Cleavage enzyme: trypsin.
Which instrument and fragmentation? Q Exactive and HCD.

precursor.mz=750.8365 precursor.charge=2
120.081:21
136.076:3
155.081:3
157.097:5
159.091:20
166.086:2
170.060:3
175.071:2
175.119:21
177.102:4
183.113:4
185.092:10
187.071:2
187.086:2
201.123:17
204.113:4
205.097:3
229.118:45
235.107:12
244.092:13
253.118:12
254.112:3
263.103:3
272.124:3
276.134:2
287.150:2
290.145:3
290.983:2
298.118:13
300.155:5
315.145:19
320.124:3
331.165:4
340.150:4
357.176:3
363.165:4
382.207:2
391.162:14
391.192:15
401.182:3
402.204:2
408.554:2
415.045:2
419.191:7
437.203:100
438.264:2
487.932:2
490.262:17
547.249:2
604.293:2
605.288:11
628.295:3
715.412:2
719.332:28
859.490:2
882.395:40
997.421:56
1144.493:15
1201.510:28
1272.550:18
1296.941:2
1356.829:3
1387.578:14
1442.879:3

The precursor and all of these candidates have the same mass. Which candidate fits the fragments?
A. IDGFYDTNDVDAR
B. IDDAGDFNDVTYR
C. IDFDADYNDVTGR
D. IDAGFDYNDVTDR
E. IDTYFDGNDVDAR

Candidate D: IDAGFDYNDVTDR. Matched b and y ions stand at 4 for A, 4 for B, 5 for C, 15 for D and 4 for E.

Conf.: 99%
Ion assignments: immonium F = 120.081, immonium Y = 136.076, y1 = 175.119, int. GF-CO = 177.102, int. DA = 187.071, a2 = 201.123, int. GF = 205.097, b2 = 229.118, int. FD-CO = 235.107, int. DAG = 244.092, int. FD = 263.103, int. AGF = 276.134, y2 = 290.145, b3 = 300.155, int. GFD = 320.124, b4 = 357.176, int. DAGF = 391.162, y3 = 391.192, y4 = 490.262, y5 = 605.288, y6 = 719.332, y7 = 882.395, y8 = 997.421, y9 = 1144.493, y10 = 1201.510, y11 = 1272.550, y12 = 1387.578